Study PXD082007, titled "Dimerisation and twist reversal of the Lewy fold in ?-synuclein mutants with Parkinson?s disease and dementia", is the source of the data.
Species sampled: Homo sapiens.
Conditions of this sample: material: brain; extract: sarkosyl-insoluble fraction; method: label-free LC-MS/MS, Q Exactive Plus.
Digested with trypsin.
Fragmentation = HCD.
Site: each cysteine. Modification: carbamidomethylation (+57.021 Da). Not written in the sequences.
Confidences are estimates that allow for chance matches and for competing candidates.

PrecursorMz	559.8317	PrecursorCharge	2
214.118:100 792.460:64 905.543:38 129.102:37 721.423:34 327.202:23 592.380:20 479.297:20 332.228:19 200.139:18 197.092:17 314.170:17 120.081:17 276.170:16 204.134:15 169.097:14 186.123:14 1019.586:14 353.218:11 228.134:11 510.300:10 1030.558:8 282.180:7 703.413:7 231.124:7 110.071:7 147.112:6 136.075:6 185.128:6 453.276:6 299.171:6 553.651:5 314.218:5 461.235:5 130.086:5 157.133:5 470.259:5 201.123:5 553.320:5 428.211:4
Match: VNLAELFKGK (prob. 0.99)
Chemical formula: C52H87N13O14
Monoisotopic mass: 1117.6495 Da
Matched intensity: 87%
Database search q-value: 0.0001
Species: Homo sapiens
Observed mass: 1117.649 Da
Order not shown by the fragments: none
Ions assigned: 120.081: imm. F, 129.102: y1-H2O, 130.086: y1-NH3, 147.112: y1, 157.133: int. LA-CO, 185.128: int. LA, 186.123: a2, 197.092: b2-NH3, 200.139: int. NL-CO, 204.134: y2, 214.118: b2, 228.134: int. NL, 276.170: int. FK, 299.171: int. NLA, 314.170: int. LAE, 314.218: y3-H2O, 327.202: b3, 332.228: y3, 428.211: int. NLAE, 453.276: y8++, 461.235: int. AELF, 479.297: y4, 510.300: y9++, 592.380: y5, 703.413: y6-H2O, 721.423: y6, 792.460: y7, 905.543: y8, 1019.586: y9